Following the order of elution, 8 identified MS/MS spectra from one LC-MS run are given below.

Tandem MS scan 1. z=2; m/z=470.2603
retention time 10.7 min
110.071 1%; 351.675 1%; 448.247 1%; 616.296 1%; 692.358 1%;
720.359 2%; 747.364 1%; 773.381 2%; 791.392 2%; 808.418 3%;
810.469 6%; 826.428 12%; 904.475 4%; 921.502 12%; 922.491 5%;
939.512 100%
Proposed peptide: ERRGHTAL
Confidence in the match: 0.90
Lower-ranked matches: -
Identified fragments:
110.071 1% = H immonium; 351.675 1% = unknown; 448.247 1% = unknown; 616.296 1% = unknown; 692.358 1% = unknown;
720.359 2% = b6-NH3; 747.364 1% = unknown; 773.381 2% = unknown; 791.392 2% = b7-NH3; 808.418 3% = b7;
810.469 6% = y7; 826.428 12% = unknown; 904.475 4% = unknown; 921.502 12% = unknown; 922.491 5% = unknown;
939.512 100% = prec

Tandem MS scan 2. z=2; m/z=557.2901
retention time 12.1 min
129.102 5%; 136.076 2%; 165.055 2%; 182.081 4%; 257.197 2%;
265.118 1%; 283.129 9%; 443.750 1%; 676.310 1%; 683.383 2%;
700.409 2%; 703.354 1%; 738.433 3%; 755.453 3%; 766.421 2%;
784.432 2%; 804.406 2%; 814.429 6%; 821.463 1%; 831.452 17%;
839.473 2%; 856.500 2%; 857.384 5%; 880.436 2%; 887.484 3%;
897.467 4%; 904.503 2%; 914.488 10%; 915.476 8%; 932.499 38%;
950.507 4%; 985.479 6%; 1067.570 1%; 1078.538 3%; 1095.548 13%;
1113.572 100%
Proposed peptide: KKKNSNMTY
Confidence in the match: 0.99
Lower-ranked matches: -
Identified fragments:
129.102 5% = unknown; 136.076 2% = Y immonium; 165.055 2% = unknown; 182.081 4% = y1; 257.197 2% = b2;
265.118 1% = y2-H2O; 283.129 9% = y2; 443.750 1% = unknown; 676.310 1% = unknown; 683.383 2% = b6-NH3;
700.409 2% = b6; 703.354 1% = unknown; 738.433 3% = unknown; 755.453 3% = unknown; 766.421 2% = unknown;
784.432 2% = unknown; 804.406 2% = unknown; 814.429 6% = b7-NH3; 821.463 1% = unknown; 831.452 17% = b7;
839.473 2% = unknown; 856.500 2% = unknown; 857.384 5% = y7; 880.436 2% = unknown; 887.484 3% = unknown;
897.467 4% = unknown; 904.503 2% = a8; 914.488 10% = b8-H2O; 915.476 8% = b8-NH3; 932.499 38% = b8;
950.507 4% = unknown; 985.479 6% = y8; 1067.570 1% = unknown; 1078.538 3% = unknown; 1095.548 13% = unknown;
1113.572 100% = prec

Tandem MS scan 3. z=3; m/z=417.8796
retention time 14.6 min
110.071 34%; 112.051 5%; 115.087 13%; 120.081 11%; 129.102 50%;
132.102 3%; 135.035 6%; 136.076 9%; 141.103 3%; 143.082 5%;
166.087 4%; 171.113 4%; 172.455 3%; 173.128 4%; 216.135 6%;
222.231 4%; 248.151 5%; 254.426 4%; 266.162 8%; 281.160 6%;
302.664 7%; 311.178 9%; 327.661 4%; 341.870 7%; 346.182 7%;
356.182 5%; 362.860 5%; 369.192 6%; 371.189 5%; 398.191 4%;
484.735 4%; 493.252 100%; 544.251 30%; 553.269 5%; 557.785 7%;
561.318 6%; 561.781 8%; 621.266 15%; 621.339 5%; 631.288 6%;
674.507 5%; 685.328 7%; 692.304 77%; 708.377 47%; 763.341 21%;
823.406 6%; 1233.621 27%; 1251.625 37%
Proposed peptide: HKYDSKGNRF
Confidence in the match: 0.99
Lower-ranked matches: -
Identified fragments:
110.071 34% = H immonium; 112.051 5% = unknown; 115.087 13% = unknown; 120.081 11% = F immonium; 129.102 50% = unknown;
132.102 3% = unknown; 135.035 6% = unknown; 136.076 9% = Y immonium; 141.103 3% = unknown; 143.082 5% = unknown;
166.087 4% = y1; 171.113 4% = unknown; 172.455 3% = unknown; 173.128 4% = unknown; 216.135 6% = int SK;
222.231 4% = unknown; 248.151 5% = b2-H2O; 254.426 4% = unknown; 266.162 8% = b2; 281.160 6% = unknown;
302.664 7% = y5-NH3++; 311.178 9% = y5++; 327.661 4% = unknown; 341.870 7% = unknown; 346.182 7% = y6-NH3++;
356.182 5% = unknown; 362.860 5% = unknown; 369.192 6% = unknown; 371.189 5% = b6-H2O++; 398.191 4% = unknown;
484.735 4% = y8-H2O++; 493.252 100% = y4; 544.251 30% = b4; 553.269 5% = unknown; 557.785 7% = y9++;
561.318 6% = unknown; 561.781 8% = unknown; 621.266 15% = unknown; 621.339 5% = unknown; 631.288 6% = b5;
674.507 5% = unknown; 685.328 7% = unknown; 692.304 77% = unknown; 708.377 47% = y6; 763.341 21% = unknown;
823.406 6% = y7; 1233.621 27% = unknown; 1251.625 37% = prec

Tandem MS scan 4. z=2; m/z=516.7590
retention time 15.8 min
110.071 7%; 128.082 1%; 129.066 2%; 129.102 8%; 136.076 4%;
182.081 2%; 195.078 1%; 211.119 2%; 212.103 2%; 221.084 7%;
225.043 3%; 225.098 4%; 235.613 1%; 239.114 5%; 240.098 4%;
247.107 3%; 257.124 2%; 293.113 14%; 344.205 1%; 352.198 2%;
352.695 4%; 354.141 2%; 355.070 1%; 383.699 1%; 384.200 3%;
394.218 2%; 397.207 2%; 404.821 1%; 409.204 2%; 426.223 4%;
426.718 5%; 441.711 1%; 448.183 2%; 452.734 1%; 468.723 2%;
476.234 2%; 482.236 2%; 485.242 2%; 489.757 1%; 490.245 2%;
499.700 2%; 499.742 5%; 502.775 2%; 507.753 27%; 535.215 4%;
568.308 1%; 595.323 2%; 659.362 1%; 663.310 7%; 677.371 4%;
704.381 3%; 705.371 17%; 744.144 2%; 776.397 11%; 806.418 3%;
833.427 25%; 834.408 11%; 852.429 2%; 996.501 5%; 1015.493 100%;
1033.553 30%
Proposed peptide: QQIKSHEY
Confidence in the match: 0.99
Lower-ranked matches: -
Identified fragments:
110.071 7% = H immonium; 128.082 1% = unknown; 129.066 2% = unknown; 129.102 8% = unknown; 136.076 4% = Y immonium;
182.081 2% = y1; 195.078 1% = unknown; 211.119 2% = unknown; 212.103 2% = unknown; 221.084 7% = unknown;
225.043 3% = unknown; 225.098 4% = int SH; 235.613 1% = unknown; 239.114 5% = b2-H2O; 240.098 4% = b2-NH3;
247.107 3% = unknown; 257.124 2% = b2; 293.113 14% = y2-H2O; 344.205 1% = unknown; 352.198 2% = b3-H2O;
352.695 4% = b6-H2O++; 354.141 2% = int SHE; 355.070 1% = unknown; 383.699 1% = unknown; 384.200 3% = unknown;
394.218 2% = unknown; 397.207 2% = unknown; 404.821 1% = unknown; 409.204 2% = unknown; 426.223 4% = b7++;
426.718 5% = unknown; 441.711 1% = unknown; 448.183 2% = y3; 452.734 1% = y7++; 468.723 2% = unknown;
476.234 2% = unknown; 482.236 2% = int KSHE; 485.242 2% = unknown; 489.757 1% = unknown; 490.245 2% = unknown;
499.700 2% = unknown; 499.742 5% = unknown; 502.775 2% = unknown; 507.753 27% = prec-H2O++; 535.215 4% = y4;
568.308 1% = b5-NH3; 595.323 2% = unknown; 659.362 1% = unknown; 663.310 7% = y5; 677.371 4% = unknown;
704.381 3% = b6-H2O; 705.371 17% = b6-NH3; 744.144 2% = unknown; 776.397 11% = y6; 806.418 3% = unknown;
833.427 25% = b7-H2O; 834.408 11% = b7-NH3; 852.429 2% = unknown; 996.501 5% = unknown; 1015.493 100% = unknown;
1033.553 30% = unknown

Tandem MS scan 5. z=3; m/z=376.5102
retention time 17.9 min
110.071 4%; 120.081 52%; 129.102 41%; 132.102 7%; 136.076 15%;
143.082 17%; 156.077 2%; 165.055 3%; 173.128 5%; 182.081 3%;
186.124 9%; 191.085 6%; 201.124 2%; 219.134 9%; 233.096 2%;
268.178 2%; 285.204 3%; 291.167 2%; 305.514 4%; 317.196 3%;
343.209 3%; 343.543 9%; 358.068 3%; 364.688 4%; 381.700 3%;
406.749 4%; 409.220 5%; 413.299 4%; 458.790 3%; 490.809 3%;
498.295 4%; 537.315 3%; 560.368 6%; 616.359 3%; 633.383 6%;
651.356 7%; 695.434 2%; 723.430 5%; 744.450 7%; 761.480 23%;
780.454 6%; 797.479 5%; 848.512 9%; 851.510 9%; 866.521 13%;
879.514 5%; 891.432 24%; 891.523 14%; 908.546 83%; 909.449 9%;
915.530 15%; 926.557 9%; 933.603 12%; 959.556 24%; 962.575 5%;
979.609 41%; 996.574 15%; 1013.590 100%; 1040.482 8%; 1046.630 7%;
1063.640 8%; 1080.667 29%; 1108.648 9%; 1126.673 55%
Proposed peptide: SMEENKRAY
Confidence in the match: 0.90
Lower-ranked matches: -
Identified fragments:
110.071 4% = unknown; 120.081 52% = unknown; 129.102 41% = unknown; 132.102 7% = unknown; 136.076 15% = Y immonium;
143.082 17% = unknown; 156.077 2% = unknown; 165.055 3% = unknown; 173.128 5% = unknown; 182.081 3% = y1;
186.124 9% = unknown; 191.085 6% = a2; 201.124 2% = unknown; 219.134 9% = unknown; 233.096 2% = unknown;
268.178 2% = unknown; 285.204 3% = unknown; 291.167 2% = unknown; 305.514 4% = unknown; 317.196 3% = unknown;
343.209 3% = unknown; 343.543 9% = unknown; 358.068 3% = unknown; 364.688 4% = unknown; 381.700 3% = y6-H2O++;
406.749 4% = unknown; 409.220 5% = y3; 413.299 4% = unknown; 458.790 3% = unknown; 490.809 3% = unknown;
498.295 4% = unknown; 537.315 3% = y4; 560.368 6% = unknown; 616.359 3% = unknown; 633.383 6% = unknown;
651.356 7% = y5; 695.434 2% = unknown; 723.430 5% = unknown; 744.450 7% = unknown; 761.480 23% = unknown;
780.454 6% = unknown; 797.479 5% = unknown; 848.512 9% = unknown; 851.510 9% = unknown; 866.521 13% = unknown;
879.514 5% = unknown; 891.432 24% = y7-H2O; 891.523 14% = unknown; 908.546 83% = unknown; 909.449 9% = y7;
915.530 15% = unknown; 926.557 9% = unknown; 933.603 12% = unknown; 959.556 24% = unknown; 962.575 5% = unknown;
979.609 41% = unknown; 996.574 15% = unknown; 1013.590 100% = unknown; 1040.482 8% = y8; 1046.630 7% = unknown;
1063.640 8% = unknown; 1080.667 29% = unknown; 1108.648 9% = unknown; 1126.673 55% = unknown
Looks chimeric with: FKRKYGKSL (3+), giving 132.10 is y1, 219.13 is y2, 560.37 is b4, 723.43 is b5, 780.45 is b6, 851.51 is y7, 908.55 is b7, 979.61 is y8

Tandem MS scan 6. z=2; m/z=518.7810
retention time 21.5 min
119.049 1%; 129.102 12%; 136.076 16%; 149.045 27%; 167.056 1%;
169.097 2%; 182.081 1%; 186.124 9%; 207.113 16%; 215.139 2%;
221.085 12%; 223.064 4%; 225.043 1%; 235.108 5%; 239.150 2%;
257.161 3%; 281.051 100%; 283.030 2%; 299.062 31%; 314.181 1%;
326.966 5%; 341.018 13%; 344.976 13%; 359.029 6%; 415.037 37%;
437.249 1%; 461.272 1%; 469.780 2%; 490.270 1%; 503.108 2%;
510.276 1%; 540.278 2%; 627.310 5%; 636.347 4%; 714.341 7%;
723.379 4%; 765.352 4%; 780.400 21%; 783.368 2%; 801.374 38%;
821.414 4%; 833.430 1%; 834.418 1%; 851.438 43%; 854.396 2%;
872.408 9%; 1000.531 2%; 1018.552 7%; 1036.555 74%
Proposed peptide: GKAGSGLRQY
Confidence in the match: 0.99
Lower-ranked matches: -
Identified fragments:
119.049 1% = unknown; 129.102 12% = unknown; 136.076 16% = Y immonium; 149.045 27% = unknown; 167.056 1% = unknown;
169.097 2% = b2-NH3; 182.081 1% = y1; 186.124 9% = b2; 207.113 16% = unknown; 215.139 2% = unknown;
221.085 12% = unknown; 223.064 4% = unknown; 225.043 1% = unknown; 235.108 5% = unknown; 239.150 2% = b3-H2O;
257.161 3% = b3; 281.051 100% = unknown; 283.030 2% = unknown; 299.062 31% = unknown; 314.181 1% = b4;
326.966 5% = unknown; 341.018 13% = unknown; 344.976 13% = unknown; 359.029 6% = unknown; 415.037 37% = unknown;
437.249 1% = unknown; 461.272 1% = unknown; 469.780 2% = unknown; 490.270 1% = y9++; 503.108 2% = unknown;
510.276 1% = unknown; 540.278 2% = unknown; 627.310 5% = unknown; 636.347 4% = y5; 714.341 7% = unknown;
723.379 4% = y6; 765.352 4% = unknown; 780.400 21% = y7; 783.368 2% = unknown; 801.374 38% = unknown;
821.414 4% = unknown; 833.430 1% = y8-H2O; 834.418 1% = y8-NH3; 851.438 43% = y8; 854.396 2% = unknown;
872.408 9% = unknown; 1000.531 2% = unknown; 1018.552 7% = unknown; 1036.555 74% = prec

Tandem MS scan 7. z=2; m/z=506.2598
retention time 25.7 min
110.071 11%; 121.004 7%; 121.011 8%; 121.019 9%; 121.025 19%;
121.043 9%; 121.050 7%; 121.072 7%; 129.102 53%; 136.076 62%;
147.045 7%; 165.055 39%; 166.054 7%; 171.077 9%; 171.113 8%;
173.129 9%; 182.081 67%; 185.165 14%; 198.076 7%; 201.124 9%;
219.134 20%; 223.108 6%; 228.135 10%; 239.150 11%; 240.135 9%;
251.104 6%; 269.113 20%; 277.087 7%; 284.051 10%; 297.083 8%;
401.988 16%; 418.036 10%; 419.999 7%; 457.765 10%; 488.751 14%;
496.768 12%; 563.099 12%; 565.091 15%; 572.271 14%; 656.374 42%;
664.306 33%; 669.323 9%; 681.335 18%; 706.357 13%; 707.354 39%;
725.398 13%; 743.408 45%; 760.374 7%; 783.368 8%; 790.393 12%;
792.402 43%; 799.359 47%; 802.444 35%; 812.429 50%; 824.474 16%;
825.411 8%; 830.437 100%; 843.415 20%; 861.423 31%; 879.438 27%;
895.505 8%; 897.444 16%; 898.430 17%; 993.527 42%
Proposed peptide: IVRTGESSY
Confidence in the match: 0.90
Lower-ranked matches: LGERSLSSY (confidence 0.10)
More than one sequence is compatible with the scan.
Identified fragments for the leading candidate:
110.071 11% = unknown; 121.004 7% = unknown; 121.011 8% = unknown; 121.019 9% = unknown; 121.025 19% = unknown;
121.043 9% = unknown; 121.050 7% = unknown; 121.072 7% = unknown; 129.102 53% = unknown; 136.076 62% = Y immonium;
147.045 7% = unknown; 165.055 39% = unknown; 166.054 7% = unknown; 171.077 9% = unknown; 171.113 8% = unknown;
173.129 9% = unknown; 182.081 67% = y1; 185.165 14% = a2; 198.076 7% = unknown; 201.124 9% = unknown;
219.134 20% = unknown; 223.108 6% = unknown; 228.135 10% = unknown; 239.150 11% = unknown; 240.135 9% = unknown;
251.104 6% = y2-H2O; 269.113 20% = y2; 277.087 7% = unknown; 284.051 10% = unknown; 297.083 8% = unknown;
401.988 16% = unknown; 418.036 10% = unknown; 419.999 7% = unknown; 457.765 10% = unknown; 488.751 14% = unknown;
496.768 12% = unknown; 563.099 12% = unknown; 565.091 15% = unknown; 572.271 14% = unknown; 656.374 42% = b6;
664.306 33% = unknown; 669.323 9% = unknown; 681.335 18% = unknown; 706.357 13% = unknown; 707.354 39% = unknown;
725.398 13% = b7-H2O; 743.408 45% = b7; 760.374 7% = unknown; 783.368 8% = unknown; 790.393 12% = unknown;
792.402 43% = unknown; 799.359 47% = y7; 802.444 35% = a8; 812.429 50% = b8-H2O; 824.474 16% = unknown;
825.411 8% = unknown; 830.437 100% = b8; 843.415 20% = unknown; 861.423 31% = unknown; 879.438 27% = unknown;
895.505 8% = unknown; 897.444 16% = unknown; 898.430 17% = y8; 993.527 42% = unknown

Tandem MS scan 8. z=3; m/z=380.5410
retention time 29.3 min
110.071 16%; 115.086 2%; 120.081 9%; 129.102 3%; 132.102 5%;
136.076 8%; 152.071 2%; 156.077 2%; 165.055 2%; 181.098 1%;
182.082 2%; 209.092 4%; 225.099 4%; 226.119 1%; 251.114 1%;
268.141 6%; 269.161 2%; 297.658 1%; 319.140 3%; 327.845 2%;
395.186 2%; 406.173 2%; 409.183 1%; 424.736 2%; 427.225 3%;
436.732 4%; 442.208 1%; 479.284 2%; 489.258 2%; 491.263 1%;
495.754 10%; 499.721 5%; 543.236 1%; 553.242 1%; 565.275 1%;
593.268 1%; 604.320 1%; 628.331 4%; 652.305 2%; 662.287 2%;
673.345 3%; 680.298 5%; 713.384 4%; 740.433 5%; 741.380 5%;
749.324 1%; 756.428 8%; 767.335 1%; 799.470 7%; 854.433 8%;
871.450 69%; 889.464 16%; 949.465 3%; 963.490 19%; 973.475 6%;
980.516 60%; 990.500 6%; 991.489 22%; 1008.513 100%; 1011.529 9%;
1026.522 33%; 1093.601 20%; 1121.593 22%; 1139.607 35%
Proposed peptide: [-17.0265]-QRFGRKDHL
Confidence in the match: 0.98
Lower-ranked matches: -
Identified fragments:
110.071 16% = H immonium; 115.086 2% = unknown; 120.081 9% = F immonium; 129.102 3% = unknown; 132.102 5% = y1;
136.076 8% = unknown; 152.071 2% = unknown; 156.077 2% = unknown; 165.055 2% = unknown; 181.098 1% = unknown;
182.082 2% = unknown; 209.092 4% = unknown; 225.099 4% = unknown; 226.119 1% = unknown; 251.114 1% = b2-NH3;
268.141 6% = b2; 269.161 2% = y2; 297.658 1% = unknown; 319.140 3% = unknown; 327.845 2% = unknown;
395.186 2% = unknown; 406.173 2% = unknown; 409.183 1% = unknown; 424.736 2% = unknown; 427.225 3% = b7-H2O++;
436.732 4% = unknown; 442.208 1% = unknown; 479.284 2% = unknown; 489.258 2% = unknown; 491.263 1% = unknown;
495.754 10% = b8-H2O++; 499.721 5% = unknown; 543.236 1% = unknown; 553.242 1% = unknown; 565.275 1% = unknown;
593.268 1% = unknown; 604.320 1% = unknown; 628.331 4% = b5; 652.305 2% = unknown; 662.287 2% = unknown;
673.345 3% = unknown; 680.298 5% = unknown; 713.384 4% = unknown; 740.433 5% = unknown; 741.380 5% = unknown;
749.324 1% = unknown; 756.428 8% = b6; 767.335 1% = unknown; 799.470 7% = unknown; 854.433 8% = b7-NH3;
871.450 69% = b7; 889.464 16% = unknown; 949.465 3% = unknown; 963.490 19% = unknown; 973.475 6% = unknown;
980.516 60% = a8; 990.500 6% = b8-H2O; 991.489 22% = b8-NH3; 1008.513 100% = b8; 1011.529 9% = unknown;
1026.522 33% = unknown; 1093.601 20% = unknown; 1121.593 22% = unknown; 1139.607 35% = prec

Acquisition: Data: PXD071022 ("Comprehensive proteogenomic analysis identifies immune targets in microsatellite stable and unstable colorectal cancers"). The sample under study is from Homo sapiens. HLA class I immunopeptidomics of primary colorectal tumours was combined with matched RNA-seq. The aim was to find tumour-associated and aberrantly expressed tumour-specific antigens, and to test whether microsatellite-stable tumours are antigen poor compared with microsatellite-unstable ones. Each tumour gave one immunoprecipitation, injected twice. Recorded for this sample: material: primary tumor tissue (colon); clinical group: colorectal adenocarcinoma; extract: HLA class I peptides (W6/32 immunoprecipitation). The samples were not digested with a protease. The instrument used was Orbitrap Ascend.